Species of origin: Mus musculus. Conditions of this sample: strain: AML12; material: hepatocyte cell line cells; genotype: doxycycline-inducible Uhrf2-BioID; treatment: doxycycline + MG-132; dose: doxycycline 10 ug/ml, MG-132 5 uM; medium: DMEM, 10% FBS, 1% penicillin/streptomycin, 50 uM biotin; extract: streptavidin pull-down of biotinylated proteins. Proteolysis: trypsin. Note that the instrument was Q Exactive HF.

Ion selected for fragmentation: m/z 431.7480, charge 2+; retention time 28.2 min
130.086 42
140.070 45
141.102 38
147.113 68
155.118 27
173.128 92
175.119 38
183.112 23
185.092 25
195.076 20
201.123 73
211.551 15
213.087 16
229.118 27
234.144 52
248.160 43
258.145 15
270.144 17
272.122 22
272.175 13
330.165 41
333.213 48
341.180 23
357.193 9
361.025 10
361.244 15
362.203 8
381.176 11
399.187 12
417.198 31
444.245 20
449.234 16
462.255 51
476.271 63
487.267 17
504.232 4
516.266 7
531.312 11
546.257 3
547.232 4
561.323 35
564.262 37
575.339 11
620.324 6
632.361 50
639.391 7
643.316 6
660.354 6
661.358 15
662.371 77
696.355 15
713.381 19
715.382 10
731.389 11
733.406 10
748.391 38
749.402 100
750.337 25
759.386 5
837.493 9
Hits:
#1 LSTVEVSK: firm, 99%
Chemical formula: C37H67N9O14 | Theoretical neutral mass: 861.4807 Da | Precursor mass error: +0.8 ppm | Bond coverage: 7 of 7 | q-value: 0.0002 | Observed mass: 861.481 Da | Residues the ladder does not order: none
Annotation: y1 (147.113); y2 (234.144); y3 (333.213); y4 (462.255); y5 (561.323); y6 (662.371); y7 (749.402); b2 (201.123); y1-NH3 (130.086); y4-H2O (444.245); y7-H2O (731.389); b2-H2O (183.112); a2 (173.128); int(VE) (229.118); int(TVE) (330.165); int(STVE) (417.198)
Probably co-isolated: LWDSSQK/2 at m/z 432.22, with y3 (362.203); y4 (449.234); y5 (564.262); y6 (750.337)